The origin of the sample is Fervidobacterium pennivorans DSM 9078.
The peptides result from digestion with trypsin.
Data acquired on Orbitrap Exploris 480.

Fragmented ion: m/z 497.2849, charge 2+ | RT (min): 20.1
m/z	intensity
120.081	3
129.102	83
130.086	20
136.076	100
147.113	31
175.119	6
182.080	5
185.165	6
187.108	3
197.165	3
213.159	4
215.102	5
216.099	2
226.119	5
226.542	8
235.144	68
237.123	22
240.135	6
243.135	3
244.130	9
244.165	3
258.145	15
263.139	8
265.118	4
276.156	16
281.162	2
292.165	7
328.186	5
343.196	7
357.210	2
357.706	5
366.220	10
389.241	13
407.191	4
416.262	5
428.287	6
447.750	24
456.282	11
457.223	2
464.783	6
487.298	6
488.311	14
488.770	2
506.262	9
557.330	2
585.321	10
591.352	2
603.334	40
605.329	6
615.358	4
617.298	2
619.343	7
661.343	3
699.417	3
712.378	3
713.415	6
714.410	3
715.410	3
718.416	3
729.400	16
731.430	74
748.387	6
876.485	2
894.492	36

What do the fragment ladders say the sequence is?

Neutral mass 992.555 Da (precursor m/z 497.2849, 2+).

y series, C-terminal residue first, counted from water plus a proton (19.018):
y1 147.113: +128.095 = K
y2 276.156: +129.043 = E
y3 389.241: +113.085 = L/I
y4 488.311: +99.070 = V
y5 603.334: +115.023 = D
y6 731.430: +128.096 = K
y7 894.492: +163.062 = Y
Final y -> MH+: 99.07 = V

Take a proton (1.007) as the start and read the b series from the N-terminus:
b2 263.139: +262.132 = a gap (could be V + Y, in either order)
b4 506.262: +243.123 = a gap (could be D + K, or R + S, in either order)
b5 605.329: +99.067 = V
b6 718.416: +113.087 = L/I
From: last b ion; to: whole peptide (MH+ - H2O); difference: 257.14 = a gap (could be A + W, or E + K, or R + T, in either order)

Matched peptide: VYKDVIEK. Calculated mass: 992.554 Da. The ladders do not distinguish L from I.

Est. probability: 0.99
Peak identities: 147.113 [y1]; 276.156 [y2]; 389.241 [y3]; 488.311 [y4]; 603.334 [y5]; 731.430 [y6]; 366.220 [y6^2]; 894.492 [y7]; 447.750 [y7^2]; 263.139 [b2]; 506.262 [b4]; 605.329 [b5]; 718.416 [b6]; 129.102 [y1-18]; 130.086 [y1-17]; 258.145 [y2-18]; 585.321 [y5-18]; 713.415 [y6-18]; 714.410 [y6-17]; 357.210 [y6-18^2]; 357.706 [y6-17^2]; 876.485 [y7-18]; 235.144 [a2]; 488.770 [precursor-17^2]; 185.165 [int VI-28]; 187.108 [int DV-28]; 213.159 [int VI]; 215.102 [int DV]; 243.135 [int IE]; 244.130 [int KD]; 292.165 [int YK]; 328.186 [int DVI]; 343.196 [int KDV]; 407.191 [int YKD]; 456.282 [int KDVI]; 136.076 [imm(Y)]
Apparently also in the isolation window: TYNQAGIAR (2+, m/z 497.26): 175.119 [y1]; 265.118 [b2]; 416.262 [y4]; 487.298 [y5]; 615.358 [y6]; 729.400 [y7]